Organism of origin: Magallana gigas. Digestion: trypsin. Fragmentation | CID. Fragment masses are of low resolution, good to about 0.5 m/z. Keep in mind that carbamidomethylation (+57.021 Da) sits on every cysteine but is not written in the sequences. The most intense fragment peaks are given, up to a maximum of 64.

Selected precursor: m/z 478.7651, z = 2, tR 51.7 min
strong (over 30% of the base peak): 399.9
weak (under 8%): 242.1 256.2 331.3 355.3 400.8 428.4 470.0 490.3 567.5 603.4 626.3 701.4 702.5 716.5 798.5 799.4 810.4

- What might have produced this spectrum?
  TGPPCIALK (99%)

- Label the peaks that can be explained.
  242.1 y(2)-H2O, 256.2 b(3), 331.3 y(3), 399.9 y(7)^2, 428.4 y(8)^2, 470.0 parent-H2O^2, 701.4 y(6), 702.5 y(6)+i, 798.5 y(7), 799.4 y(7)+i, 810.4 b(8)